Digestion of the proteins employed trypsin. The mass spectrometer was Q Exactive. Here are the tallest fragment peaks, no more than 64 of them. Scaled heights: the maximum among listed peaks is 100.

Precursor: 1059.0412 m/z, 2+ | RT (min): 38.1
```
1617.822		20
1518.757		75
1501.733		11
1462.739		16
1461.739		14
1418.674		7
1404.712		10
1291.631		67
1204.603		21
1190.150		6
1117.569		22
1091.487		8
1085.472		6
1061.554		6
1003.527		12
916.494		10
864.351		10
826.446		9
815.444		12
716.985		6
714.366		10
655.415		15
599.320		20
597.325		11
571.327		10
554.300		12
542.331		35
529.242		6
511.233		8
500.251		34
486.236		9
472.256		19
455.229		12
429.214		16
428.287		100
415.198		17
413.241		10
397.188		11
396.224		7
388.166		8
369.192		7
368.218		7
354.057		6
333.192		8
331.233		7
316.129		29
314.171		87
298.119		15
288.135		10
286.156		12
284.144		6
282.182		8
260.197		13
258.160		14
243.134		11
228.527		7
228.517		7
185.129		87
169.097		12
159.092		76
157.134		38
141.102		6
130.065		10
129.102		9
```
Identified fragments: 260.197 = y2 | 331.233 = y3 | 428.287 = y4 | 542.331 = y5 | 655.415 = y6 | 815.444 = y7 | 916.494 = y8 | 1003.527 = y9 | 1117.569 = y11 | 1204.603 = y12 | 1291.631 = y13 | 1404.712 = y14 | 1461.739 = y15 | 1518.757 = y16 | 1617.822 = y17 | 185.129 = b2 | 314.171 = b3 | 500.251 = b4 | 599.320 = b5 | 826.446 = b8 | 129.102 = y1-18 | 1501.733 = y16-17 | 157.134 = a2 | 472.256 = a4 | 571.327 = a5 | 141.102 = internal PA-28 | 169.097 = internal PA | 243.134 = internal LE | 258.160 = internal WV-28 | 282.182 = internal PAL | 286.156 = internal WV | 288.135 = internal EW-28 | 298.119 = internal EW-18 | 316.129 = internal EW | 388.166 = internal C[+57.0215]LN | 396.224 = internal LNPA | 397.188 = internal EWV-18 | 415.198 = internal EWV | 429.214 = internal LEW | 159.092 = imm(W) | 1462.739 = y15 iso1
Call: ALEWVGGISSGGSTC[+57.0215]LNPALK (confident, 99%)
Elemental formula: C92H149N25O30S; Matched intensity: 85%; Backbone bonds with an ion: 17 of 20; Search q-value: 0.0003; Measured neutral mass: 2116.068 Da; Order taken from the database: A1-L2, L20-K21